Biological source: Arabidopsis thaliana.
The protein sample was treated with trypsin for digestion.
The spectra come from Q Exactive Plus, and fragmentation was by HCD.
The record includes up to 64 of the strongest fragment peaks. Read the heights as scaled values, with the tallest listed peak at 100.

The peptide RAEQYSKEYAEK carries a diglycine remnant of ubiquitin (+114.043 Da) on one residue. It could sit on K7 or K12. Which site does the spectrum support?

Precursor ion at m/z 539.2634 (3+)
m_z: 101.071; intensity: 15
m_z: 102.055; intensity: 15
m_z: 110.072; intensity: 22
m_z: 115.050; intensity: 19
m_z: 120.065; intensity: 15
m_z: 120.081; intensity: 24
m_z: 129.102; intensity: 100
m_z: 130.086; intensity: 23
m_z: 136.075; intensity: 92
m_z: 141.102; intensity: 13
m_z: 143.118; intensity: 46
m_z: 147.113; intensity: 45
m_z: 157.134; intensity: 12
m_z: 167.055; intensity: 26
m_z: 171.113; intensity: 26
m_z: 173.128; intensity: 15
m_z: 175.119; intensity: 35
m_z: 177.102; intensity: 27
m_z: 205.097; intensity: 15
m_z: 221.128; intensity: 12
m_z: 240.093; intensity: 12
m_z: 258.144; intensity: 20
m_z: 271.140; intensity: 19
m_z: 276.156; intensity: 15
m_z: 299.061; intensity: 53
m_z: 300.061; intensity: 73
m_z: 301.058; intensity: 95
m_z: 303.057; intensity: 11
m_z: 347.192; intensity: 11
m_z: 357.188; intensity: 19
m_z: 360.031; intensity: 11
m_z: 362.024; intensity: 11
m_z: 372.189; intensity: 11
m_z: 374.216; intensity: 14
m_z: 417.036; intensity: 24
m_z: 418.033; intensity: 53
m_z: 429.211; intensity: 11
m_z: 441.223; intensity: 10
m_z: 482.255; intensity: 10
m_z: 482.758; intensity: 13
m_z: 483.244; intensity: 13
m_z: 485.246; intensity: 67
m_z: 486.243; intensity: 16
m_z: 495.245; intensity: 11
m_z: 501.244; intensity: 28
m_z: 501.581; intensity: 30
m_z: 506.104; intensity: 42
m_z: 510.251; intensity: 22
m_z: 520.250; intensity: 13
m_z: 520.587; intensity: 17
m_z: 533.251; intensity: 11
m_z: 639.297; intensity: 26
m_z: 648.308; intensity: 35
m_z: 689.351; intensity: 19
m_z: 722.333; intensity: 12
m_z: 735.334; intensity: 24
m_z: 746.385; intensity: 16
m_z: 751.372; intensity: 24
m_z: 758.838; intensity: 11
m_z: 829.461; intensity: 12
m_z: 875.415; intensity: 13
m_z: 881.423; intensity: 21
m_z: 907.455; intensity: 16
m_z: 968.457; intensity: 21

Compatible with y1 at 147.113, y4 at 510.251 and y5 at 639.297: K7. Not compatible: K12. The modification is on K7: RAEQYSK[GG]EYAEK.

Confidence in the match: 0.99
Annotation:
y1-H2O: 129.102
immonium Y: 136.075
b4: 485.246
y1: 147.113
b5: 648.308
y5: 639.297
b6: 735.334
y1-NH3: 130.086
y4: 510.251
y7: 968.457
y6: 881.423
y2-H2O: 258.144
b3: 357.188
immonium Q: 101.071
y2: 276.156
immonium E: 102.055
prec-H2O+++: 533.251
y3: 347.192
y6++: 441.223